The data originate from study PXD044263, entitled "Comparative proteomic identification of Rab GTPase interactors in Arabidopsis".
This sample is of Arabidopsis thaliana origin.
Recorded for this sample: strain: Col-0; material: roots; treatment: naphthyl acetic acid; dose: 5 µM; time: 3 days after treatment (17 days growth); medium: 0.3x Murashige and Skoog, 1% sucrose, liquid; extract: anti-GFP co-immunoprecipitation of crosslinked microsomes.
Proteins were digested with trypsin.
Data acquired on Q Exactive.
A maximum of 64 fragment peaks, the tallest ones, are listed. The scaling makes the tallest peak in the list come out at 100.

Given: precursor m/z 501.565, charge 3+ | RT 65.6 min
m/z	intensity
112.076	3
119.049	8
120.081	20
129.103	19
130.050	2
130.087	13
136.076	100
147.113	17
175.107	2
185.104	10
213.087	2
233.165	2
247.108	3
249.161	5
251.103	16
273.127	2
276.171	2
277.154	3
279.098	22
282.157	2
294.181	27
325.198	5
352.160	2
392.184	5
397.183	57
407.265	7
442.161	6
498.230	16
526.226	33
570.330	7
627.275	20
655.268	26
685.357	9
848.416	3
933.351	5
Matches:
#1 [Formyl]-RPDEEYDYLFK (fairly high, 90%)
PTMs: formylation on the N-terminus | Monoisotopic mass: 1501.6725 Da | Measured neutral mass: 1501.673 Da
Assigned peaks:
112.076	3	?
119.049	8	?
120.081	20	imm F
129.103	19	y1-H2O
130.050	2	?
130.087	13	y1-NH3
136.076	100	imm Y
147.113	17	y1
175.107	2	?
185.104	10	b1
213.087	2	PD internal
233.165	2	?
247.108	3	?
249.161	5	?
251.103	16	YD-CO internal
273.127	2	?
276.171	2	y2-H2O
277.154	3	y2-NH3
279.098	22	YD internal
282.157	2	b2
294.181	27	y2
325.198	5	?
352.160	2	?
392.184	5	DYL internal
397.183	57	b3
407.265	7	y3
442.161	6	YDY internal
498.230	16	a4
526.226	33	b4
570.330	7	y4
627.275	20	a5
655.268	26	b5
685.357	9	y5
848.416	3	y6
933.351	5	b7